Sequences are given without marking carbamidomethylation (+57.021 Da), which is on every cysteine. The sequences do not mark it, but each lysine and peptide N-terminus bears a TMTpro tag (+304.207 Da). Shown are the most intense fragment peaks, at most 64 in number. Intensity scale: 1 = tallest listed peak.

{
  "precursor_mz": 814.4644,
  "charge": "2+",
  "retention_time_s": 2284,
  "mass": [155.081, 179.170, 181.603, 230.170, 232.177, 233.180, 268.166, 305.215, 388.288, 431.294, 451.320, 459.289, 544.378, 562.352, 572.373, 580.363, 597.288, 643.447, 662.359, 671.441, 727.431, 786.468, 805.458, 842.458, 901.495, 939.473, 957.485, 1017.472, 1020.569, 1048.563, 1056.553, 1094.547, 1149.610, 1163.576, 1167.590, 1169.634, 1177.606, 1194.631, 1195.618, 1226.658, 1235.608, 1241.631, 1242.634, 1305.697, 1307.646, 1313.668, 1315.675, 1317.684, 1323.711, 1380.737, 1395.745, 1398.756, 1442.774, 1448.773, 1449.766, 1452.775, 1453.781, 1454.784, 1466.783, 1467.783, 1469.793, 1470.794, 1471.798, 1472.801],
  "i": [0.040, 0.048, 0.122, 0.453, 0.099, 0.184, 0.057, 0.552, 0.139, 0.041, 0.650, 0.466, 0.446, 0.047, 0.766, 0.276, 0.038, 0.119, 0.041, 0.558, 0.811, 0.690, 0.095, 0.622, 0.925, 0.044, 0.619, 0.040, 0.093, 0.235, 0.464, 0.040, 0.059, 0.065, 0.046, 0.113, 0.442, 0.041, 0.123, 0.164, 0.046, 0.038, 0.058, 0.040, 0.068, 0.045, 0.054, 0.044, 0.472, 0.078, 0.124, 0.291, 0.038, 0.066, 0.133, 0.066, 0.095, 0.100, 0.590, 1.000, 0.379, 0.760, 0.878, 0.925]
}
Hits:
1. PGLVDDFEK 99%
Formula: C62[13C]14H120N12[15N]4O22
Monoisotopic mass: 1626.9114 Da
Precursor error: +1.7 ppm
Explained intensity: 54%
Bonds covered: 8 of 8
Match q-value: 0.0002
Species: Mus musculus
Precursor neutral mass: 1626.914 Da
Peak annotations: 305.215 whole tag; 431.294 a2; 451.320 y1; 459.289 b2; 544.378 a3; 562.352 y2-H2O; 572.373 b3; 580.363 y2; 643.447 a4; 671.441 b4; 727.431 y3; 786.468 b5; 805.458 p-H2O²⁺; 842.458 y4; 901.495 b6; 939.473 y5-H2O; 957.485 y5; 1020.569 a7; 1048.563 b7; 1056.553 y6; 1149.610 a8; 1169.634 y7; 1177.606 b8; 1226.658 y8

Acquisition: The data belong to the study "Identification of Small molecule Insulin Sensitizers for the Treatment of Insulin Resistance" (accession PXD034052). The sample is from Mus musculus. Experimental condition: multiplex: pooled TMTpro-16plex channels of mixed experimental conditions. Peptides were generated by digestion with trypsin. Instrument: Orbitrap Eclipse (fragmentation by HCD).